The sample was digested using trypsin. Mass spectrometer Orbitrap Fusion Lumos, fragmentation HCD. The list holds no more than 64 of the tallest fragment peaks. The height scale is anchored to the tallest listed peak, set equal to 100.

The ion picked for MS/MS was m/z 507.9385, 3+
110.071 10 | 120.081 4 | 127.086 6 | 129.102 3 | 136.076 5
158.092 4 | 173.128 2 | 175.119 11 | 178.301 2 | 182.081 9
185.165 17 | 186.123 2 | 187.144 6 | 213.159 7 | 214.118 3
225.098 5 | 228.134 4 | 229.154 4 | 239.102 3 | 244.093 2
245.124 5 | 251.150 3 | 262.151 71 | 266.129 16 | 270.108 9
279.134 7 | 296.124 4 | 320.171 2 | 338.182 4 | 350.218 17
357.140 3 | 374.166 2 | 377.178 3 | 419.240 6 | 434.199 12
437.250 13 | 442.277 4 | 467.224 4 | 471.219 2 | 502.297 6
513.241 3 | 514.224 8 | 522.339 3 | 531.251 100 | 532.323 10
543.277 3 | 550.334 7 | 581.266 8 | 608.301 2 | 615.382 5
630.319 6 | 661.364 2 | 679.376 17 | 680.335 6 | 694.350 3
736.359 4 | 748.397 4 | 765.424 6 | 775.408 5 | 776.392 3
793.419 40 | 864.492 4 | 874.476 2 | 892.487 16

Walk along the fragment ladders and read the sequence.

Precursor: m/z 507.9385; charge: 3+; neutral mass: 1520.794 Da.

The y ladder begins at 19.018 (water plus a proton) and is read from the C-terminus:
y1 175.119: +156.101 = R
y2 262.151: +87.032 = S
y3 377.178: +115.027 = D
y4 434.199: +57.021 = G
y5 531.251: +97.052 = P
y6 630.319: +99.068 = V
MH+ minus the last y ion: 891.48 = an unread stretch

We read the b series from the N-terminus, starting from a proton (1.007):
b2 213.159: +212.152 = a gap, perhaps L/I + V
b3 350.218: +137.059 = H
b4 437.250: +87.032 = S
b5 550.334: +113.084 = L/I
b6 679.376: +129.042 = E
b7 793.419: +114.043 = N
b8 892.487: +99.068 = V

Combined: [212.152 Da]HSLENVVPGDSR. These steps give only the mass of each gap. Read L as L or I.

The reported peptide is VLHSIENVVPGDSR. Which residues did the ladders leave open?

- VL: calculated 212.152, observed 212.152
Its calculated mass is 1520.795 Da, and the precursor gives 1520.794.

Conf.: secure
Peaks accounted for:
110.07: imm(H)
158.09: y_1-NH3
175.12: y_1
185.17: a_2
186.12: int. NV-CO
213.16: b_2
214.12: int. NV
225.10: int. HS
244.09: int. EN
245.12: y_2-NH3
251.15: int. LH
262.15: y_2
266.13: y_5++
270.11: int. PGD
320.17: int. LHS-H2O
338.18: int. LHS
350.22: b_3
357.14: int. PGDS
377.18: y_3
419.24: b_4-H2O
434.20: y_4
437.25: b_4
467.22: int. HSIE
513.24: y_5-H2O
514.22: y_5-NH3
522.34: a_5
531.25: y_5
532.32: b_5-H2O
543.28: y_10++
550.33: b_5
630.32: y_6
661.36: b_6-H2O
679.38: b_6
765.42: a_7
775.41: b_7-H2O
776.39: b_7-NH3
793.42: b_7
864.49: a_8
874.48: b_8-H2O
892.49: b_8